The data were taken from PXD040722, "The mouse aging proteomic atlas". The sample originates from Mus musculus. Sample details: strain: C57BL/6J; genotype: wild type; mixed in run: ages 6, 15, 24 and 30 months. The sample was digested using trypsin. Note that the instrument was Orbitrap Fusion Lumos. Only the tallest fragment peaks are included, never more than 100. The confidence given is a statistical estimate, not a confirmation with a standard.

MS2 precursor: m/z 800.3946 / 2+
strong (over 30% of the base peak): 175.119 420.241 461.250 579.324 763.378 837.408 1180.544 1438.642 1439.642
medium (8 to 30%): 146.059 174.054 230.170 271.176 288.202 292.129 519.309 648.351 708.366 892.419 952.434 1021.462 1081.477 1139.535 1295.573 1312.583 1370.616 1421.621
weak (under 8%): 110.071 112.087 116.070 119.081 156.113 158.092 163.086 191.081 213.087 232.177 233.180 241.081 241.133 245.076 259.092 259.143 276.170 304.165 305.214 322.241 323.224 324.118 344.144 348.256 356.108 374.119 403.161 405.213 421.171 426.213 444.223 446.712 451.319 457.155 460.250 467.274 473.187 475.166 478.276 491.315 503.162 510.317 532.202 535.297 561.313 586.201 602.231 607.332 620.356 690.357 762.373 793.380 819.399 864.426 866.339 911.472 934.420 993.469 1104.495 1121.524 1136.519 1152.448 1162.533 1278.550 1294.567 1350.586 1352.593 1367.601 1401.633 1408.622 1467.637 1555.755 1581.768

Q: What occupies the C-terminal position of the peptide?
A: R, arginine.

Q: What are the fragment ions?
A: 175.12 is y1 | 288.20 is y2 | 478.28 is y3 | 579.32 is y4 | 708.37 is y5 | 837.41 is y6 | 952.43 is y7 | 1081.48 is y8 | 1180.54 is y9 | 420.24 is b1 | 519.31 is b2 | 648.35 is b3 | 763.38 is b4 | 892.42 is b5 | 1021.46 is b6 | 1312.58 is b8 | 158.09 is y1-NH3 | 271.18 is y2-NH3 | 461.25 is y3-NH3 | 561.31 is y4-H2O | 690.36 is y5-H2O | 819.40 is y6-H2O | 934.42 is y7-H2O | 1162.53 is y9-H2O | 1104.50 is b7-H2O | 1294.57 is b8-H2O | 491.32 is a2 | 620.36 is a3 | 864.43 is a5 | 993.47 is a6 | 241.08 is int EE-H2O | 245.08 is int ED | 259.09 is int EE | 276.17 is int W[Trp->Kynurenin]I-CO | 292.13 is int TW[Trp->Kynurenin] | 304.17 is int W[Trp->Kynurenin]I | 344.14 is int VED | 356.11 is int EDE-H2O | 374.12 is int EDE | 403.16 is int ETW[Trp->Kynurenin]-H2O | 405.21 is int TW[Trp->Kynurenin]I | 421.17 is int ETW[Trp->Kynurenin] | 473.19 is int VEDE | 475.17 is int DEET | 503.16 is int EDEE | 112.09 is imm. R-NH3 | 305.21 is cleaved tag

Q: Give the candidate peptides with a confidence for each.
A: [TMTpro]-DVEDEETW[Trp->Kynurenin]IR (90%)

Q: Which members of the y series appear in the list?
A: y1, y2, y3, y4, y5, y6, y7, y8 and y9.

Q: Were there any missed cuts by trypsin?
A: Missed sites: 0.